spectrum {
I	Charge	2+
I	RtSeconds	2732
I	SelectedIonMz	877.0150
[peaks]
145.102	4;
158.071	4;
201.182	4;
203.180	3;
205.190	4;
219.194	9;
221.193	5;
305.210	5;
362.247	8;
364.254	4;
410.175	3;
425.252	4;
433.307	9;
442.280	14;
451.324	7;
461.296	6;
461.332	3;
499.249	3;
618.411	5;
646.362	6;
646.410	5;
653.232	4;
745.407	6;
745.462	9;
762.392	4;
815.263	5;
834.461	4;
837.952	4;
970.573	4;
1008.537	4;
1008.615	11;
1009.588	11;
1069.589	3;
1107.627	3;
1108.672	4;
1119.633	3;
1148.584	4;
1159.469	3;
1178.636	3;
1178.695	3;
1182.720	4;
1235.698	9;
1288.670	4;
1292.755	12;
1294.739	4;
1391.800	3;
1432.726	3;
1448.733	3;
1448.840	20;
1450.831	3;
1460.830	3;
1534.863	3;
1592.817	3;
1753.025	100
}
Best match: [+304.2054]-GVGGAVPGAVLEPVAR (0.99)
Monoisotopic mass: 1752.0201 Da; Error: -2.6 ppm; Share of listed intensity explained: 47%; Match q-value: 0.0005; From protein: Plakophilin-3 (PKP3, Q9Y446); Species: Homo sapiens; Order not fixed by the main ion series: A5-V6, P7-A9, V10-L11, P13-R16
Assignments: 1753.025 [precursor] | 442.280 [y4] | 1292.755 [y14] | 745.462 [b6] | 433.307 [a2] | 1235.698 [y13] | 461.296 [b2] | 970.573 [b9] | 425.252 [y4-NH3] | 1182.720 [b11] | 1391.800 [y15] | 1178.695 [y12]

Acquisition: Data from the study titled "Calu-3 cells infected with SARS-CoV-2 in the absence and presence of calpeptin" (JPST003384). Sample: Homo sapiens. The sample: strain: Calu-3; material: cells. Enzyme: trypsin. The peptides were measured on TripleTOF 5600.